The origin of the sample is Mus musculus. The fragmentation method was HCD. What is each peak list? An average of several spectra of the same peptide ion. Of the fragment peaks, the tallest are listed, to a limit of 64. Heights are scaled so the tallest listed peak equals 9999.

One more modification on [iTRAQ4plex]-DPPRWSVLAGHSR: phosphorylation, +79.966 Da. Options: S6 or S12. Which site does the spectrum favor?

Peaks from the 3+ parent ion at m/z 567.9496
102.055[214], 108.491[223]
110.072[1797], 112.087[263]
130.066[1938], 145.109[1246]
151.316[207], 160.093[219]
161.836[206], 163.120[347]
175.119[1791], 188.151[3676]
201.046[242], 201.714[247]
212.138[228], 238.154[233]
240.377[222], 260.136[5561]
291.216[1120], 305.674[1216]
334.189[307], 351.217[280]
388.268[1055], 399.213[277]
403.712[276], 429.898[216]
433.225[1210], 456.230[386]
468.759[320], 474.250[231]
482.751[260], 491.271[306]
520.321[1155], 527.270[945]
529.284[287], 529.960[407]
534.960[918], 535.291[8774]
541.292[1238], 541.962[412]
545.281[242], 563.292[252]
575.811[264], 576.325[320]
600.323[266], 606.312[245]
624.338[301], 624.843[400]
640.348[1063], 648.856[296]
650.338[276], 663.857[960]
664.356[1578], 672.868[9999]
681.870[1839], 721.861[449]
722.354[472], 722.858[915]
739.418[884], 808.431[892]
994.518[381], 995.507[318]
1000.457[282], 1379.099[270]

Take y5 at 527.270, y6 at 640.348 and y7 at 739.418: this evidence fits S6 and not S12. The residue carrying it is S6: [iTRAQ4plex]-DPPRWS[Phospho]VLAGHSR.

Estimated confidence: secure, 99%
Peak identities: 110.072: imm(H) | 112.087: imm(R-NH3) | 145.109: cleaved tag | 175.119: y1 | 260.136: b1 | 305.674: b4++ | 351.217: PPR internal | 399.213: y3 | 433.225: b6-H3PO4++ | 456.230: y4 | 482.751: b7-H3PO4++ | 527.270: y5 | 535.291: prec-H3PO4+++ | 575.811: y10-H3PO4++ | 624.338: y11-H3PO4++ | 624.843: y11-H3PO4++ isotope | 640.348: y6 | 672.868: y12-H3PO4++ | 721.861: y12++ | 722.354: y12++ isotope | 739.418: y7 | 808.431: y8-H3PO4 | 994.518: y9-H3PO4 | 995.507: y9-H3PO4 isotope